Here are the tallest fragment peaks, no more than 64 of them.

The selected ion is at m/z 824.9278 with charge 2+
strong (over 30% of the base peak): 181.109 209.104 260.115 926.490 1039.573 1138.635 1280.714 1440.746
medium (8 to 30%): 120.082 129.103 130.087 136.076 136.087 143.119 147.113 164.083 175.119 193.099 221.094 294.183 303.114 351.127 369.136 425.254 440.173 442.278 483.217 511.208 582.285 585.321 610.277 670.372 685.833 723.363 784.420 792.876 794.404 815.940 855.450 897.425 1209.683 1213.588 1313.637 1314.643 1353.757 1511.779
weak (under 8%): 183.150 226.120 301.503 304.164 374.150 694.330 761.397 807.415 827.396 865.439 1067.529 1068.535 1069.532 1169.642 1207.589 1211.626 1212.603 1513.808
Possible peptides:
1. HAC[Carbamidomethyl]AAVLAANPMPLGR 99%
Modifications: carbamidomethylation on C3; Formula: C70H117N23O19S2; Explained intensity: 65%; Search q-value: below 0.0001; Neutral mass: 1647.841 Da
Interpreted peaks: y1 at 175.12, a2 at 181.11, b2 at 209.10, int. AC[Carbamidomethyl]A at 303.11, b3-H2O at 351.13, b3 at 369.14, int. AC[Carbamidomethyl]AA at 374.15, y4-NH3 at 425.25, b4 at 440.17, y4 at 442.28, a5 at 483.22, b5 at 511.21, a6 at 582.29, b6 at 610.28, y6 at 670.37, b7 at 723.36, y7 at 784.42, b8 at 794.40, y8 at 855.45, b9 at 865.44, y9 at 926.49, y10 at 1039.57, y11 at 1138.64, y12 at 1209.68, y13 at 1280.71, y14 at 1440.75, y15 at 1511.78

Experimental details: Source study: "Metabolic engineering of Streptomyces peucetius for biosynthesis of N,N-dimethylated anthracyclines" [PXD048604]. Material from Streptomyces peucetius subsp. caesius was analysed. Protein cleavage by trypsin. Precursors were fragmented using HCD; instrument: Q Exactive HF.